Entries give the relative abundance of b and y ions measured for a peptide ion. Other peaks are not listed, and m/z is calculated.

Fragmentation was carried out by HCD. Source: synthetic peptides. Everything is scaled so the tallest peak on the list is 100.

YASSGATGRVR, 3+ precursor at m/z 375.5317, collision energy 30
175.119	13	y(1)
235.108	10	b(2)
274.187	2	y(2)
294.682	2	y(5) 2+
330.201	3	y(6) 2+
358.712	16	y(7) 2+
402.228	25	y(8) 2+
445.744	100	y(9) 2+
481.262	74	y(10) 2+
487.310	3	y(4)
588.358	4	y(5)
716.416	5	y(7)
803.448	2	y(8)

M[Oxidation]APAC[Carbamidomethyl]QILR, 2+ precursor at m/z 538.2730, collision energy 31
175.119	7	y(1)
219.080	18	b(2)
288.203	4	y(2)
345.192	2	y(5) 2+
401.287	2	y(3)
429.237	60	y(7) 2+
464.755	2	y(8) 2+
529.346	3	y(4)
689.376	14	y(5)
760.413	16	y(6)
857.466	100	y(7)
928.503	6	y(8)

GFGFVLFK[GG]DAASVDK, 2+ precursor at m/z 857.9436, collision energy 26
147.113	7	y(1)
205.097	7	b(2)
262.119	12	b(3)
262.140	15	y(2)
361.208	6	y(3)
409.187	24	b(4)
448.240	22	y(4)
508.255	31	b(5)
519.277	14	y(5)
547.777	3	y(9) 2+
590.314	13	y(6)
604.320	13	y(10) 2+
621.340	24	b(6)
653.854	16	y(11) 2+
705.341	30	y(7)
727.377	11	b(13) 2+
755.899	33	y(13) 2+
768.408	13	b(7)
829.433	12	y(14) 2+
947.479	45	y(8)
1010.546	17	b(8)
1094.548	82	y(9)
1125.573	6	b(9)
1196.610	7	b(10)
1207.632	100	y(10)
1267.647	12	b(11)
1306.700	38	y(11)
1354.679	5	b(12)
1453.747	12	b(13)
1510.790	4	y(13)
1568.774	6	b(14)

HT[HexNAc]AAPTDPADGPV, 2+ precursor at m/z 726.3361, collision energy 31
215.139	100	y(2)
272.160	36	y(3)
555.277	86	y(6)
868.405	53	y(9)
939.442	12	y(10)

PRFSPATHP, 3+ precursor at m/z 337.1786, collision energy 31
213.111	9	y(4) 2+
254.161	29	b(2)
293.161	21	b(5) 2+
328.679	15	b(6) 2+
401.230	6	b(3)
425.214	18	y(4)
447.733	29	b(8) 2+
456.738	100	y(8) 2+
488.262	29	b(4)
585.314	15	b(5)
656.352	65	b(6)
757.399	47	b(7)

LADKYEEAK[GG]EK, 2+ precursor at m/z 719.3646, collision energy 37
147.113	11	y(1)
185.128	22	b(2)
276.155	15	y(2)
300.155	13	b(3)
428.250	5	b(4)
518.293	32	y(3)
569.791	18	y(8) 2+
589.330	41	y(4)
591.314	17	b(5)
627.304	9	y(9) 2+
662.823	15	y(10) 2+
718.373	37	y(5)
720.356	7	b(6)
847.416	72	y(6)
920.436	6	b(8)
1010.479	100	y(7)
1138.574	12	y(8)
1253.601	11	y(9)

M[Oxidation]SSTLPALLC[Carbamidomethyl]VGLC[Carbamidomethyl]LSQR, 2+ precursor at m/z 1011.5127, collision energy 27
175.119	2	y(1)
235.075	12	b(2)
303.178	2	y(2)
322.107	2	b(3)
390.210	6	y(3)
423.154	9	b(4)
503.294	2	y(4)
536.238	14	b(5)
663.324	7	y(5)
704.328	3	b(7)
743.897	17	y(13) 2+
776.408	3	y(6)
800.439	4	y(14) 2+
817.412	4	b(8)
833.430	21	y(7)
894.479	2	y(16) 2+
930.496	3	b(9)
932.498	9	y(8)
1090.527	2	b(10)
1092.529	26	y(9)
1189.596	2	b(11)
1205.613	21	y(10)
1318.697	9	y(11)
1389.734	5	y(12)
1486.787	100	y(13)
1599.871	6	y(14)
1700.919	3	y(15)

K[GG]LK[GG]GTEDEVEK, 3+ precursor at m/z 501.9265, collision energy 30
147.113	50	y(1)
276.155	34	y(2)
299.687	23	b(3) 2+
356.229	34	b(2)
375.224	32	y(3)
443.243	12	b(6) 2+
504.266	28	y(4)
574.775	70	y(9) 2+
598.367	32	b(3)
619.293	100	y(5)
748.336	83	y(6)
849.384	18	y(7)
906.405	60	y(8)

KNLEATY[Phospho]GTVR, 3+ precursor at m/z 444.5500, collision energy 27
175.119	14	y(1)
188.121	2	y(3) 2+
243.145	5	b(2)
274.187	14	y(2)
356.229	7	b(3)
375.235	15	y(3)
388.671	51	y(6) 2+
424.189	10	y(7) 2+
432.257	100	y(4)
479.208	1	b(8) 2+
485.272	21	b(4)
556.309	44	b(5)
657.357	8	b(6)
675.286	74	y(5)
776.334	13	y(6)
847.371	4	y(7)
900.386	1	b(7)

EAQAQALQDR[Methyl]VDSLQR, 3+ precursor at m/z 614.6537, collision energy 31
175.119	5	y(1)
201.087	4	b(2)
329.146	7	b(3)
400.183	2	b(4)
444.257	12	y(7) 2+
501.770	7	y(8) 2+
503.294	15	y(4)
565.799	26	y(9) 2+
618.321	3	y(5)
622.341	42	y(10) 2+
657.860	94	y(11) 2+
717.389	2	y(6)
721.889	68	y(12) 2+
757.408	100	y(13) 2+
821.437	23	y(14) 2+
856.956	2	y(15) 2+

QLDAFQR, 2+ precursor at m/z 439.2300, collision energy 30
175.119	25	y(1)
242.150	5	b(2)
303.178	24	y(2)
450.246	47	y(3)
521.283	45	y(4)
636.310	100	y(5)
749.394	11	y(6)

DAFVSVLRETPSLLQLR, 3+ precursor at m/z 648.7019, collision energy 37
175.119	10	y(1)
187.071	14	b(2)
288.203	2	y(2)
334.140	21	b(3)
413.761	3	y(7) 2+
416.262	3	y(3)
433.208	2	b(4)
529.346	6	y(4)
606.857	4	y(10) 2+
642.430	3	y(5)
663.399	9	y(11) 2+
712.933	11	y(12) 2+
729.462	7	y(6)
756.449	100	y(13) 2+
805.983	58	y(14) 2+
826.515	24	y(7)
879.517	20	y(15) 2+
927.562	3	y(8)
1017.536	1	b(9)
1056.605	4	y(9)
1118.584	1	b(10)

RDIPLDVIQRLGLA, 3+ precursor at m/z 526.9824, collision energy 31
241.640	11	b(4) 2+
385.219	44	b(3)
385.748	11	y(7) 2+
529.346	18	y(5)
595.356	12	b(5)
603.851	18	b(10) 2+
657.404	86	y(6)
660.393	13	b(11) 2+
688.904	47	b(12) 2+
710.383	100	b(6)
745.446	14	b(13) 2+
770.488	45	y(7)
809.452	50	b(7)
869.557	7	y(8)
922.536	6	b(8)
984.584	9	y(9)